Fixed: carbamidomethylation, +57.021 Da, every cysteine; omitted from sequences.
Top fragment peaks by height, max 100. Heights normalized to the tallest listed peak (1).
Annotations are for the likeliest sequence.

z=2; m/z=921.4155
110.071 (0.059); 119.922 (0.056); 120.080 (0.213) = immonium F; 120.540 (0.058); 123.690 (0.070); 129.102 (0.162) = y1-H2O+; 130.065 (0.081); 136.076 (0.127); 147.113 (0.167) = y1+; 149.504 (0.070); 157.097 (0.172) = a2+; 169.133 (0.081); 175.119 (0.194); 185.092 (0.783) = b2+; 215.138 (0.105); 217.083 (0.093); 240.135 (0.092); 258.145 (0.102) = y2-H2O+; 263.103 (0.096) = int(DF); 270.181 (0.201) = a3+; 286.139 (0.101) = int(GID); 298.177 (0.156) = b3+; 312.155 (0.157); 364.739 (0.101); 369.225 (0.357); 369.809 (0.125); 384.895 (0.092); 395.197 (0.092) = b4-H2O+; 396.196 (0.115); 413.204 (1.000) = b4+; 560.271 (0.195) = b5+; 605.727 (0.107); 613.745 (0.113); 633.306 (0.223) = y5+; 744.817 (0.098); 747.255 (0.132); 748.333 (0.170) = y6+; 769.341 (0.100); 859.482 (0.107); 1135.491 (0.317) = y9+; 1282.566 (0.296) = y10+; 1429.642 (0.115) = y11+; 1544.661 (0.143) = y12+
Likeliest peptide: [Delta:H(2)C(2)]-TGIDFFCNLDDEIEK, 0.85; else other, 0.15
Precursor error: -1.3 ppm; Matched intensity: 64%; Bonds covered: 8 of 14; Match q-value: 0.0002; Residues the ladder does not order: T1-G2, C7-L9, D11-E14

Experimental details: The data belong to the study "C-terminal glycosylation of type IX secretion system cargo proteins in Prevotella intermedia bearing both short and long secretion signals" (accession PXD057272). Material from Prevotella intermedia ATCC 25611 = DSM 20706 was analysed. Experimental condition: strain: ATCC 25611; medium: brain-heart infusion and tryptic soy broth with hemin, vitamin K and cysteine; time: 24 h growth. The digestion used trypsin. Data acquired on Orbitrap Fusion Lumos.